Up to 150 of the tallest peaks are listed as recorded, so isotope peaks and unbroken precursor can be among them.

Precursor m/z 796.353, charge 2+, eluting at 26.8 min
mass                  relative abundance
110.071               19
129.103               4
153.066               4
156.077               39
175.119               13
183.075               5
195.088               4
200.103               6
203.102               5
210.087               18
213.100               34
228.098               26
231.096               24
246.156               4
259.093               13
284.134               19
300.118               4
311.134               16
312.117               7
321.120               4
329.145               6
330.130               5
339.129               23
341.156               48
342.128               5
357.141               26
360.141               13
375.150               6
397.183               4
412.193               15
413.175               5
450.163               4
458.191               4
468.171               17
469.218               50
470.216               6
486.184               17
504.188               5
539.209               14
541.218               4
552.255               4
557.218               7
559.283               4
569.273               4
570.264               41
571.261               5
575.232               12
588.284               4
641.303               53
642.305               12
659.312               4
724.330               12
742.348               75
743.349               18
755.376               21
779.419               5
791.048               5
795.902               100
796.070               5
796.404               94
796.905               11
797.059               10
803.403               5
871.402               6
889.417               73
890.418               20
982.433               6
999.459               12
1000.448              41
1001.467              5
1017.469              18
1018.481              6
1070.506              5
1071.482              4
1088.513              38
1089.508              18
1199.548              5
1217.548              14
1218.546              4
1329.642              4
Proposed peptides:
  GSTEEAQFTATGAGAGH (0.99)
Mods: none | Elemental formula: C65H98N20O27 | Calculated mass: 1590.6910 Da | Share of listed intensity explained: 68% | Bond coverage: 14 of 16 | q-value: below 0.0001 | Protein: Isocitrate lyase (aceA, Q0RN85) | Organism: Frankia alni
Assignments:
110.071	H immonium
156.077	y1
195.088	y2-H2O
200.103	AQ internal
203.102	TE-CO internal
213.100	y2
228.098	b3-H2O
231.096	TE internal
259.093	EE internal
284.134	y3
311.134	EAQ-H2O internal
312.117	EEA-H2O internal
329.145	EAQ internal
330.130	EEA internal
341.156	y4
342.128	TEE-H2O internal
357.141	b4-H2O
360.141	TEE internal
375.150	b4
412.193	y5
458.191	EEAQ internal
469.218	y6
486.184	b5-H2O
504.188	b5
552.255	y7-H2O
557.218	b6-H2O
570.264	y7
575.232	b6
641.303	y8
642.305	y8+i
724.330	y15^2
742.348	y9
743.349	y9+i
871.402	y10-H2O
889.417	y10
890.418	y10+i
999.459	y11-H2O
1000.448	y11-NH3
1017.469	y11
1018.481	y11+i
1070.506	y12-H2O
1071.482	y12-NH3
1088.513	y12
1089.508	y12+i
1199.548	y13-H2O
1217.548	y13
1218.546	y13+i

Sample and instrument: Sampled organism(s): Frankia alni ACN14a. Recorded for this sample: strain: ACN14a. Digestion of the proteins employed trypsin. MS/MS acquired on Q Exactive.